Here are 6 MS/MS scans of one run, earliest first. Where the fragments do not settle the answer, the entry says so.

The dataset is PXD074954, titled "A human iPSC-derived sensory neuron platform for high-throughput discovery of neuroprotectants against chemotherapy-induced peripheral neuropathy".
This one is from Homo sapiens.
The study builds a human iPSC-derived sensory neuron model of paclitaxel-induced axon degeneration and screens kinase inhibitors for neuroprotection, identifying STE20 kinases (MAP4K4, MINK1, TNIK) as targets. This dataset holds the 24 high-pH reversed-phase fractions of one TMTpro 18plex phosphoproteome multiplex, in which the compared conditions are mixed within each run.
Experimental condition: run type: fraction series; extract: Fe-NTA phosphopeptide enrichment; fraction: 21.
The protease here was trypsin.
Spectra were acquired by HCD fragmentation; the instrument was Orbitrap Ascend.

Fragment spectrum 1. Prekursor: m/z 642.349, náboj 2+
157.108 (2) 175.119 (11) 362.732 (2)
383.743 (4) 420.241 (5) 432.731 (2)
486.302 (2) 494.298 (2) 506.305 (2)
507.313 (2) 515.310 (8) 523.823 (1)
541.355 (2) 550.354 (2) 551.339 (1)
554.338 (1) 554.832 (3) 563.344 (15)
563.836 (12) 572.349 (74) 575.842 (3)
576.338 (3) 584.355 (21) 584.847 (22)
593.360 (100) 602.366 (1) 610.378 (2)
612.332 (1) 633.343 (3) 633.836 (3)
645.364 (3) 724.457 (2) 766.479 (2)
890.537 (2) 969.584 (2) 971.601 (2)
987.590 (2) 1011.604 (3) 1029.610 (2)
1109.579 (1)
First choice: [+304.2071]-DRS[+79.9663]PLRR (95%)
Chemical formula: C44[13C]7H92N17[15N]2O17P | Backbone bonds with an ion: 4 of 6 | Neutral mass: 1282.683 Da
Annotation: 175.119 = y1, 541.355 = y4, 432.731 = y6(2+), 420.241 = b1, 576.338 = b2, 1109.579 = b6, 157.108 = y1-H2O, 610.378 = y5-H3PO4, 766.479 = y6-H3PO4, 383.743 = y6-H3PO4(2+), 645.364 = b3-H3PO4, 1011.604 = b6-H3PO4, 506.305 = b6-H3PO4(2+), 593.360 = prec-H3PO4(2+), 633.343 = prec-H2O(2+), 633.836 = prec-NH3(2+)

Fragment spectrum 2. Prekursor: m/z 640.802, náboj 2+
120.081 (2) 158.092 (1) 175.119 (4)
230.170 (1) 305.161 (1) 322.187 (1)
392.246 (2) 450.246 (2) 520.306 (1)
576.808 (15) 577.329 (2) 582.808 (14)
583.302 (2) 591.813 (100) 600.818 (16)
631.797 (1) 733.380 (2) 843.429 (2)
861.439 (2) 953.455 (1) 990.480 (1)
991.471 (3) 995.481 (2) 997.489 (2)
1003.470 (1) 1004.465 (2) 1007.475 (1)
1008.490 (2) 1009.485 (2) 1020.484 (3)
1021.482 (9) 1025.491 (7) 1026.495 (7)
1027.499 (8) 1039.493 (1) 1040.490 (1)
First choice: [+304.2071]-SQGS[+79.9663]SQFR (50%) / [+304.2071]-SQGSS[+79.9663]QFR (45%)
Same sequence; the site is what is uncertain.
Species: Homo sapiens | Neutral mass: 1279.589 Da
Annotation (top candidate): 175.119 = y1, 322.187 = y2, 450.246 = y3, 392.246 = b1, 520.306 = b2, 577.329 = b3, 158.092 = y1-NH3, 305.161 = y2-NH3, 733.380 = b5-H3PO4, 861.439 = b6-H3PO4, 591.813 = prec-H3PO4(2+), 631.797 = prec-H2O(2+), 120.081 = immonium F

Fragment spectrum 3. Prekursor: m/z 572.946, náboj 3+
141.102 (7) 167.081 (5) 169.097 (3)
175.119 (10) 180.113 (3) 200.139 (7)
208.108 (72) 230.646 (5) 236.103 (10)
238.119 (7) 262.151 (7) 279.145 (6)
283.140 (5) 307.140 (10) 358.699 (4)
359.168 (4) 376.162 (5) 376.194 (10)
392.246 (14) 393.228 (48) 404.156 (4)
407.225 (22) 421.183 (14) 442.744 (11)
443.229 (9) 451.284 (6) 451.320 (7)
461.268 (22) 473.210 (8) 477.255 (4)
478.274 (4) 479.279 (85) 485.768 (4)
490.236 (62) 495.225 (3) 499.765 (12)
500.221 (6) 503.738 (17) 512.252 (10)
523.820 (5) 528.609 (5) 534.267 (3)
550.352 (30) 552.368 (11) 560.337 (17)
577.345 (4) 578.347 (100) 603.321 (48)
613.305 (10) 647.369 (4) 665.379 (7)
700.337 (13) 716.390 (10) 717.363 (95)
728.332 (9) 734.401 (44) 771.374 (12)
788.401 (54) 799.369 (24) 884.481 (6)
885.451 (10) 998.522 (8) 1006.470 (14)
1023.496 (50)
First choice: [+304.2071]-SSVSS[+79.9663]PANINNSR (98%)
Chemical formula: C60[13C]7H115N20[15N]2O28P | Backbone bonds with an ion: 12 of 12 | Species: Homo sapiens | Neutral mass: 1715.816 Da
Annotation: 175.119 = y1, 262.151 = y2, 376.194 = y3, 490.236 = y4, 603.321 = y5, 717.363 = y6, 788.401 = y7, 885.451 = y8, 443.229 = y8(2+), 392.246 = b1, 479.279 = b2, 578.347 = b3, 665.379 = b4, 359.168 = y3-NH3, 473.210 = y4-NH3, 700.337 = y6-NH3, 771.374 = y7-NH3, 461.268 = b2-H2O, 560.337 = b3-H2O, 647.369 = b4-H2O, 734.401 = b5-H3PO4, 451.284 = a2, 550.352 = a3, 141.102 = internal-PA-CO, 169.097 = internal-PA, 283.140 = internal-PAN

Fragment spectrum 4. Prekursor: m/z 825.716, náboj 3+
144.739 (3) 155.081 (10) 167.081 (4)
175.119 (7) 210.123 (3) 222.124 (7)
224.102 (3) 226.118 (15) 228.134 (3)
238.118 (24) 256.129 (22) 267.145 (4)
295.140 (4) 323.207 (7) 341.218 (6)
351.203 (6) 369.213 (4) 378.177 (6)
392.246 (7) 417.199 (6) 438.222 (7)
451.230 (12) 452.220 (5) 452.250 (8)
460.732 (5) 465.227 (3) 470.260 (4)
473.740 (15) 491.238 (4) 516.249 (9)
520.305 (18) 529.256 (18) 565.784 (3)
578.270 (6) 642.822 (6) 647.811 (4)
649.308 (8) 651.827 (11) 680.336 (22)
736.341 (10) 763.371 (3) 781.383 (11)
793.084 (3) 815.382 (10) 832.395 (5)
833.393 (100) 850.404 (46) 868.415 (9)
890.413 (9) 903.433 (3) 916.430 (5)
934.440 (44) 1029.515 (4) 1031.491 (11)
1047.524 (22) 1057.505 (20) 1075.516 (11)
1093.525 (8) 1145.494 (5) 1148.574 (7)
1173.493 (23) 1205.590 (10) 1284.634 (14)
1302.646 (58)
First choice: [+304.2071]-SQC[+57.0215]TS[+79.9663]PQPGTITPSASGC[+57.0215]VR (99%)
Chemical formula: C91[13C]7H165N28[15N]2O38PS2 | Backbone bonds with an ion: 15 of 19 | Species: Homo sapiens | Neutral mass: 2474.126 Da
Annotation: 175.119 = y1, 491.238 = y4, 578.270 = y5, 649.308 = y6, 736.341 = y7, 833.393 = y8, 417.199 = y8(2+), 934.440 = y9, 1047.524 = y10, 1148.574 = y11, 1205.590 = y12, 1302.646 = y13, 651.827 = y13(2+), 392.246 = b1, 520.305 = b2, 680.336 = b3, 781.383 = b4, 1173.493 = b7, 815.382 = y8-H2O, 916.430 = y9-H2O, 1029.515 = y10-H2O, 565.784 = y11-H2O(2+), 1284.634 = y13-H2O, 642.822 = y13-H2O(2+), 763.371 = b4-H2O, 850.404 = b5-H3PO4, 1075.516 = b7-H3PO4, 1145.494 = a7, 155.081 = internal-PG, 226.118 = internal-PQ, 238.118 = internal-PGT-H2O, 256.129 = internal-PGT, 369.213 = internal-PGTI, 470.260 = internal-PGTIT

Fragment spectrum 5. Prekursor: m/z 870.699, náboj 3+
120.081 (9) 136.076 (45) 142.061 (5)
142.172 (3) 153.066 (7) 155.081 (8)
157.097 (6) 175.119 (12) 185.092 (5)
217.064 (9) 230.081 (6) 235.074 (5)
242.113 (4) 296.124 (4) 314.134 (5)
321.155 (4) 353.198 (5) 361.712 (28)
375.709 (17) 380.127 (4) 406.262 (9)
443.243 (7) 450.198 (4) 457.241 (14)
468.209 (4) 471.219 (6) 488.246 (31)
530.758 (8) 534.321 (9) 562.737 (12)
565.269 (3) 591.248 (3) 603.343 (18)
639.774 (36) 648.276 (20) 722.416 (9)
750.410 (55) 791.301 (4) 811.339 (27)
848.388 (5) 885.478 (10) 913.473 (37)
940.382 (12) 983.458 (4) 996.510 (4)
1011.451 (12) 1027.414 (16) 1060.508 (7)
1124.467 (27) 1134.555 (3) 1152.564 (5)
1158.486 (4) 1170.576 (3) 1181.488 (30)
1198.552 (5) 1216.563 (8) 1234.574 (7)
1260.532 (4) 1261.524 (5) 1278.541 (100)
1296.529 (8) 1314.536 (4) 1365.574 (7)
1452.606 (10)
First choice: [+304.2071]-TQS[+79.9663]FYM[+15.9949]SSPGPSEYC[+57.0215]PSER (99%)
Chemical formula: C102[13C]7H162N25[15N]2O41PS2 | Backbone bonds with an ion: 15 of 18 | Species: Homo sapiens | Neutral mass: 2609.075 Da
Annotation: 175.119 = y1, 488.246 = y4, 648.276 = y5, 811.339 = y6, 940.382 = y7, 1027.414 = y8, 1124.467 = y9, 562.737 = y9(2+), 1181.488 = y10, 591.248 = y10(2+), 1278.541 = y11, 639.774 = y11(2+), 1365.574 = y12, 1452.606 = y13, 406.262 = b1, 534.321 = b2, 848.388 = b4, 1011.451 = b5, 1158.486 = b6, 471.219 = y4-NH3, 1260.532 = y11-H2O, 1261.524 = y11-NH3, 603.343 = b3-H3PO4, 750.410 = b4-H3PO4, 913.473 = b5-H3PO4, 1060.508 = b6-H3PO4, 1234.574 = b8-H3PO4, 1314.536 = b8-H2O, 983.458 = a5, 155.081 = internal-PG, 157.097 = internal-SP-CO, 185.092 = internal-SP, 217.064 = internal-M[+15.9949]S-H2O, 235.074 = internal-M[+15.9949]S, 242.113 = internal-SPG, 296.124 = internal-PSE-H2O, 314.134 = internal-PSE, 468.209 = internal-PGPSE, 120.081 = immonium F, 136.076 = immonium Y

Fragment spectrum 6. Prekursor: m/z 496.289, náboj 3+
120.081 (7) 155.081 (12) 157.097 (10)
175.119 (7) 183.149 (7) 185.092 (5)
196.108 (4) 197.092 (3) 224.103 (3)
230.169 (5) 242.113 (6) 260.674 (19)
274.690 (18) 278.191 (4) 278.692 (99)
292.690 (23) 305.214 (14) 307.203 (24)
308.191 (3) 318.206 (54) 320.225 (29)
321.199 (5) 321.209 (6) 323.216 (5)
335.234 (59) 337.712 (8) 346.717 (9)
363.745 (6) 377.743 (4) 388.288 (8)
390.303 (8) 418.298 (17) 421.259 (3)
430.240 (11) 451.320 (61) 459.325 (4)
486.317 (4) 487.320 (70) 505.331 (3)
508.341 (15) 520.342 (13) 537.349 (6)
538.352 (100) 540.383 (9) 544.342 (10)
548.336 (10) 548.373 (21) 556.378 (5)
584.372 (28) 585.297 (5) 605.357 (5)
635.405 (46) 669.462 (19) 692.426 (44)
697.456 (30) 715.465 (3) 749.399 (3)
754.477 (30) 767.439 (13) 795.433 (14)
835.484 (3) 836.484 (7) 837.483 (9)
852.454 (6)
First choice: [+304.2071]-LS[+79.9663]PLGPSK[+304.2071] (99%)
Chemical formula: C52[13C]14H114N11[15N]4O20P | Backbone bonds with an ion: 6 of 7 | Species: Homo sapiens | Neutral mass: 1485.845 Da
Annotation: 451.320 = y1, 538.352 = y2, 635.405 = y3, 318.206 = y3(2+), 692.426 = y4, 346.717 = y4(2+), 418.298 = b1, 585.297 = b2, 795.433 = b4, 852.454 = b5, 520.342 = y2-H2O, 260.674 = y2-H2O(2+), 337.712 = y4-H2O(2+), 487.320 = b2-H3PO4, 584.372 = b3-H3PO4, 697.456 = b4-H3PO4, 754.477 = b5-H3PO4, 390.303 = a1, 767.439 = a4, 155.081 = internal-GP, 157.097 = internal-PS-CO, 185.092 = internal-PS, 224.103 = internal-GPS-H2O, 242.113 = internal-GPS, 305.214 = whole tag